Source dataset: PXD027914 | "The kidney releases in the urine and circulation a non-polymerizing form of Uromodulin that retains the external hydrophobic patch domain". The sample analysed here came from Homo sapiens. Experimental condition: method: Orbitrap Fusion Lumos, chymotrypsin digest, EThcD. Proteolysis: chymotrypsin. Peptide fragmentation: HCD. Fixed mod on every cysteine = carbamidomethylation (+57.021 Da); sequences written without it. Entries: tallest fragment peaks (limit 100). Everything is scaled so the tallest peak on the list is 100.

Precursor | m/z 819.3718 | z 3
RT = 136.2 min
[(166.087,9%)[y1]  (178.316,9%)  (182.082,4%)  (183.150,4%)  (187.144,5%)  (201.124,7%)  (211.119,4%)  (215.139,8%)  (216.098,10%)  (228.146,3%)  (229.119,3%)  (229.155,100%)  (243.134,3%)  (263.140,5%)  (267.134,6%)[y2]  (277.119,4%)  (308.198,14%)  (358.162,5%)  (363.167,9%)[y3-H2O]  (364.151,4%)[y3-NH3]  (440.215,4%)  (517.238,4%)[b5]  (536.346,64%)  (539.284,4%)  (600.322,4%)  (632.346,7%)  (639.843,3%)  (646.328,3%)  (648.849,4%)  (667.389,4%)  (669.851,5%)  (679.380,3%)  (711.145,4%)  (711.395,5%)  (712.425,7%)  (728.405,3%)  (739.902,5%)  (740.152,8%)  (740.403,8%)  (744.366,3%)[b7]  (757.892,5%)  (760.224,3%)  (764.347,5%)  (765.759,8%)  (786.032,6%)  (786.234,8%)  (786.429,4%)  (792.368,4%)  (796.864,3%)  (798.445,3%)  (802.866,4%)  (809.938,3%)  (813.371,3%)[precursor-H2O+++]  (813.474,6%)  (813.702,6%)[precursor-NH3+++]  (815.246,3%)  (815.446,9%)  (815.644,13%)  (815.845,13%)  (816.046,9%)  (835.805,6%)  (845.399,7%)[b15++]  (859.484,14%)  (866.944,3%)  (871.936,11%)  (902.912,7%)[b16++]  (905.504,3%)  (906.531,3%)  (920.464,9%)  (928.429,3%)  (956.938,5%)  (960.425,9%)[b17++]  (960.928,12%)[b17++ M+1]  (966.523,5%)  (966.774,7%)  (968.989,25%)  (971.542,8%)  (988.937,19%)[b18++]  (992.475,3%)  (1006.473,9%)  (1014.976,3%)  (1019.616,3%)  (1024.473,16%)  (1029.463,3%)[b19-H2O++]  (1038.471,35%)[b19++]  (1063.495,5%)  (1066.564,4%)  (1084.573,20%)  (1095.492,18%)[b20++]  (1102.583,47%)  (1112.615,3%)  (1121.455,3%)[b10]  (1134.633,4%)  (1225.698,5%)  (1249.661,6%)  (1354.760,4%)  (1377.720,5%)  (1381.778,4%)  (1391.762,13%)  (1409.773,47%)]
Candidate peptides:
* RGSTDNLM[Oxidation]DDIERAVDDGVNTF, very likely
Molecular formula: C99H158N30O41S
Monoisotopic mass: 2455.0921 Da
Precursor mass error: +0.6 ppm
Share of listed intensity explained: 18%
Bond coverage: 10 of 21
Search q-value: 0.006
Source protein: T-complex protein 1 subunit theta (CCT8, P50990)
Protein's organism: Homo sapiens
Observed mass: 2455.094 Da
Residues whose order the peaks leave open: R1-D5, N6-L7, M8-D10, I11-V15